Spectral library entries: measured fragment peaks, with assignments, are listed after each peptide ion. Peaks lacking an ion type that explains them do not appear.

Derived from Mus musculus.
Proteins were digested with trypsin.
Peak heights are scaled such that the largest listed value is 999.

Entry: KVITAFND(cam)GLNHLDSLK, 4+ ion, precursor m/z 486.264
120.081 999 immonium F
129.102 163 y1-H2O
130.086 120 y1-NH3
147.113 145 y1
185.165 49 int(VI-CO)
211.144 22 b2-NH3
213.159 47 int(VI)
230.078 27 int(D(cam)G)
260.197 21 y2
262.118 24 int(FN)
287.098 48 int(ND(cam))
341.253 34 b3
347.229 84 y3
356.704 26 y6++
424.294 91 b4-H2O
442.304 58 b4
462.256 71 y4
470.265 31 y8++
480.216 25 int(NHLD)
495.327 53 b5-H2O
513.338 369 b5
575.338 81 y5
576.289 37 y10-NH3++
660.411 41 b6
712.399 88 y6
715.359 33 y12++
826.435 269 y7
996.541 258 y9
1168.587 240 y10
1265.604 430 y11-NH3
1282.630 239 y11
1412.690 98 y12-NH3
Conf.: 90%